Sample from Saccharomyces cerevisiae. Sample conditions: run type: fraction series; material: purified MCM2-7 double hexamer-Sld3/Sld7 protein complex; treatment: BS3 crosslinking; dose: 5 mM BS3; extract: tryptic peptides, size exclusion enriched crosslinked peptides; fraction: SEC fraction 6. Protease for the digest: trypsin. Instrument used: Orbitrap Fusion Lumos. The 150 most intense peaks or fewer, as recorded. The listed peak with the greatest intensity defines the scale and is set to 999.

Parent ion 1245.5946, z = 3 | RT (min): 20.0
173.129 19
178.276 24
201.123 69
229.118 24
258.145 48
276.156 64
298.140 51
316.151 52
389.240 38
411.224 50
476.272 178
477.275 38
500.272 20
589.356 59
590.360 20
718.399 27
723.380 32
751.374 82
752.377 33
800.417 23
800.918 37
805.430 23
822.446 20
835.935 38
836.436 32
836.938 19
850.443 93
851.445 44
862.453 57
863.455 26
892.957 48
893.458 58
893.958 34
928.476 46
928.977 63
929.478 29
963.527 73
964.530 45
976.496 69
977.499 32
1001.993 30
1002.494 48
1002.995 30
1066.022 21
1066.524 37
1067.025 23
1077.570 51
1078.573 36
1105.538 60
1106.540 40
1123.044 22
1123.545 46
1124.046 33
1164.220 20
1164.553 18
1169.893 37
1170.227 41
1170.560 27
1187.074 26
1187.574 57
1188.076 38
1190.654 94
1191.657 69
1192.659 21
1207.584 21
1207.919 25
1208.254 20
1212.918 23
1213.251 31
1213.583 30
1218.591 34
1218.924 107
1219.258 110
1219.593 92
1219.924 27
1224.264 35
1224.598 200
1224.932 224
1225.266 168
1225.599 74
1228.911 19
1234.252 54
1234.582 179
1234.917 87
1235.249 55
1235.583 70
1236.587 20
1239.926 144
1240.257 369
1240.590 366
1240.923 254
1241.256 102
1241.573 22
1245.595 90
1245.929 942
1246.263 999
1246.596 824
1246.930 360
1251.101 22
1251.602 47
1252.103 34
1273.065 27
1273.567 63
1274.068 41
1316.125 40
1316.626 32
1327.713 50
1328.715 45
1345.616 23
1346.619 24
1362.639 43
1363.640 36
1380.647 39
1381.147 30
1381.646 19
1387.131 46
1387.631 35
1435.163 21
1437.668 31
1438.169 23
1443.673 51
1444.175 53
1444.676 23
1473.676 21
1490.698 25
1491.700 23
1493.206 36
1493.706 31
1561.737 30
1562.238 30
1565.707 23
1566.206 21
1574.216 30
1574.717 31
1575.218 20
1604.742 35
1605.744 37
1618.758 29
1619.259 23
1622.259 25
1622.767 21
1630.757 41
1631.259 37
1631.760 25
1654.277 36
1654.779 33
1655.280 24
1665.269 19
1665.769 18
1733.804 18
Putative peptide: DISIANHVINIHTGNANAM[Oxidation]QNQQEENGSEISIEK
Chance of being right: 99%
Could also be: nothing close
Elemental formula: C153H248N48O59S; Calculated mass: 3733.7602 Da; Precursor mass error: +0.5 ppm; Matched intensity: 45%; Bond coverage: 27 of 33; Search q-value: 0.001; Source protein: Minichromosome maintenance protein 5 (MCM5, P29496); Organism: Saccharomyces cerevisiae
Interpreted peaks: a2 at 201.123 | b2 at 229.118 | y2-H2O at 258.145 | y2 at 276.156 | b3-H2O at 298.140 | b3 at 316.151 | y3 at 389.240 | b4-H2O at 411.224 | y4 at 476.272 | y4 M+1 at 477.275 | b5 at 500.272 | y5 at 589.356 | y5 M+1 at 590.360 | y6 at 718.399 | a7 at 723.380 | b7 at 751.374 | b7 M+1 at 752.377 | b15++ at 800.417 | b15++ M+1 at 800.918 | y7 at 805.430 | a8 at 822.446 | b16++ at 835.935 | b16++ M+1 at 836.436 | b16++ M+2 at 836.938 | b8 at 850.443 | b8 M+1 at 851.445 | y8 at 862.453 | y8 M+1 at 863.455 | b17++ at 892.957 | b17++ M+1 at 893.458 | b17++ M+2 at 893.958 | b18++ at 928.476 | b18++ M+1 at 928.977 | b18++ M+2 at 929.478 | b9 at 963.527 | b9 M+1 at 964.530 | y9 at 976.496 | y9 M+1 at 977.499 | b19++ at 1001.993 | b19++ M+1 at 1002.494 | b19++ M+2 at 1002.995 | b20++ at 1066.022 | b20++ M+1 at 1066.524 | b20++ M+2 at 1067.025 | b10 at 1077.570 | b10 M+1 at 1078.573 | y10 at 1105.538 | y10 M+1 at 1106.540 | b21++ at 1123.044 | b21++ M+1 at 1123.545 | b21++ M+2 at 1124.046 | b22++ at 1187.074 | b22++ M+1 at 1187.574 | b22++ M+2 at 1188.076 | b11 at 1190.654 | b11 M+1 at 1191.657 | b11 M+2 at 1192.659 | prec-CH4SO+++ at 1224.264 | y11 at 1234.582 | y11 M+1 at 1235.583 | y11 M+2 at 1236.587 | prec-NH3+++ at 1239.926 | prec-NH3+++ M+1 at 1240.257 | prec-NH3+++ M+2 at 1240.590 | prec-NH3+++ M+3 at 1240.923 | prec+++ at 1245.595 | b23++ at 1251.101 | b23++ M+1 at 1251.602 | b23++ M+2 at 1252.103 | y23++ at 1273.065 | y23++ M+1 at 1273.567 | y23++ M+2 at 1274.068 | b12 at 1327.713 | b12 M+1 at 1328.715 | y12-NH3 at 1345.616 | y12-NH3 M+1 at 1346.619 | y12 at 1362.639 | y12 M+1 at 1363.640 | y13-NH3 at 1473.676 | y13 at 1490.698 | y13 M+1 at 1491.700 | y14 at 1604.742 | y14 M+1 at 1605.744 | b31-NH3++ at 1665.269 | b31-NH3++ M+1 at 1665.769